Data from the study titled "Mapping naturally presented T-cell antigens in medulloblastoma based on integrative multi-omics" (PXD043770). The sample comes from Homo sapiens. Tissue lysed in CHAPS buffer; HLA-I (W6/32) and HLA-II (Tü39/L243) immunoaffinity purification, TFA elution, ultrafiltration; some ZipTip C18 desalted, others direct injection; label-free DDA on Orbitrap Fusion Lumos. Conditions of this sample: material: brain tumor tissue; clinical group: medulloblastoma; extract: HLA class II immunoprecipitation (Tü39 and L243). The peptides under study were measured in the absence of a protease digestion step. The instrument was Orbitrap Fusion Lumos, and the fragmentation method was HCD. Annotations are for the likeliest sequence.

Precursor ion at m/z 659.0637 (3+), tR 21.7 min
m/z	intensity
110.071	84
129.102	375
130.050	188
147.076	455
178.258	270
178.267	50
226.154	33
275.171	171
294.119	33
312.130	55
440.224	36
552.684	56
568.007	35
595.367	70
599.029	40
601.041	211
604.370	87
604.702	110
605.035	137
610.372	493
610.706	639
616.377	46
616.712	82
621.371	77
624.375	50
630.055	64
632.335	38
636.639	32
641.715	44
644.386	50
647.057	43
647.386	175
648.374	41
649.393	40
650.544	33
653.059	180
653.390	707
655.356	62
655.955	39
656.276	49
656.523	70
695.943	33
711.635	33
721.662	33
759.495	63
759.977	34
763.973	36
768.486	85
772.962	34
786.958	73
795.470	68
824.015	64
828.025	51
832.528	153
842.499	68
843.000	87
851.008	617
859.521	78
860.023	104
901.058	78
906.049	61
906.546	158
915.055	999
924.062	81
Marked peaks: 147.08 [y1], 275.17 [y2], 768.49 [y12++], 832.53 [y13++], 901.06 [y14++], 601.04 [y14+++], 630.06 [y15+++], 312.13 [b3], 440.22 [b4], 621.37 [b10++], 786.96 [b13++], 851.01 [b14++], 915.06 [b15++], 130.05 [y1-NH3], 759.98 [y12-NH3++], 824.02 [y13-NH3++], 294.12 [b3-H2O], 842.50 [b14-NH3++], 906.05 [b15-H2O++], 906.55 [b15-NH3++], 653.06 [p-H2O+++], 653.39 [p-NH3+++], 110.07 [H immonium], 843.00 [b14-NH3++ isotope]
Ranking:
#1 SSHKTFRIKRFLAKKQ - 90%
PTMs: none | Elemental formula: C90H151N29O21 | Mass error: +2.7 ppm | Bond coverage: 8 of 15 | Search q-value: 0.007 | From protein: Large ribosomal subunit protein eL39 (RPL39, P62891) | Location: 2-17 | Neutral mass: 1974.169 Da